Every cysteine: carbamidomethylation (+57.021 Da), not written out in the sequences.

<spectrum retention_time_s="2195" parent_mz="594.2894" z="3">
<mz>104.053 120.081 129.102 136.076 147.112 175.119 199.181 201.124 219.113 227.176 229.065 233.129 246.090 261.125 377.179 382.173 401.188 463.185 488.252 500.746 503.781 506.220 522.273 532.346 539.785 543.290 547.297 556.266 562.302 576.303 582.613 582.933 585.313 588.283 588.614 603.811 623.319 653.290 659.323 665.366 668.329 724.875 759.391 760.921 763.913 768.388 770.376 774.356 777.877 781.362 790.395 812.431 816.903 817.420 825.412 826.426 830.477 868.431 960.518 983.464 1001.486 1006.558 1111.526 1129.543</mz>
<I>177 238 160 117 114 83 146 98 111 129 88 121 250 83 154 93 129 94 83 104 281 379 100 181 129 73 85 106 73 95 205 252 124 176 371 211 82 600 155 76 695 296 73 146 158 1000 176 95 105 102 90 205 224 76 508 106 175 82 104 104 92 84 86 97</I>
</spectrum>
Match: MNSLEQAEDLKAFER, confident
Theoretical neutral mass: 1779.8461 Da; Intensity explained: 45%; Bond coverage: 9 of 14
Peak assignments: 175.119 (y1), 522.273 (y4), 539.785 (y9^2), 603.811 (y10^2), 668.329 (y11^2), 724.875 (y12^2), 768.388 (y13^2), 825.412 (y14^2), 246.090 (b2), 774.356 (b7), 659.323 (y11-18^2), 759.391 (y13-18^2), 816.903 (y14-17^2), 229.065 (b2-17), 588.283 (parent-18^3), 588.614 (parent-17^3), 201.124 (int SL), 219.113 (int AF), 104.053 (imm. M), 120.081 (imm. F)

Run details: Experimental condition: run type: standard. Fragmentation method: HCD. The peptides are synthetic standards.